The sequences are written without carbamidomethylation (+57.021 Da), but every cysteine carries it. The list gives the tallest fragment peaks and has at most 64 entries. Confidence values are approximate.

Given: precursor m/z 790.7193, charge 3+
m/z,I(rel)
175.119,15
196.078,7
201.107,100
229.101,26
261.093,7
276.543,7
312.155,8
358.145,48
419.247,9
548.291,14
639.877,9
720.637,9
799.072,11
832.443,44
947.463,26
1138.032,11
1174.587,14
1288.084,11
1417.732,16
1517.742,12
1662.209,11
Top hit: PMEISGTHTEINLDNAVEMIR - 90%
Modified residues: none
Chemical formula: C99H164N28O35S2
Error: +0.2 ppm
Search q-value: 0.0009
From protein: NAD(P) transhydrogenase, mitochondrial (Nnt, Q61941)
Measured neutral mass: 2369.136 Da
Residues whose order the peaks leave open: P1-M2, I4-H8, T9-I11, N12-L13, N15-V17, M19-I20
Explained peaks: 175.119 = y1 | 201.107 = a2 | 229.101 = b2 | 261.093 = int. ME | 358.145 = b3 | 419.247 = y3 | 548.291 = y4 | 832.443 = y7 | 947.463 = y8 | 1174.587 = y10 | 1517.742 = y13

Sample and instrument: The sample comes from Mus musculus. Digitonin-solubilized mitochondria, BN-PAGE, 60 gel slices per lane, in-gel trypsin digestion, nanoLC-MS/MS on Q Exactive, positive mode, data-dependent top 20. Experimental condition: material: heart mitochondria; extract: digitonin, BN-PAGE gel slices. Protease used: trypsin. Run on Q Exactive. Multiply charged fragments may be listed at their singly charged m/z, since the data were charge-deconvoluted.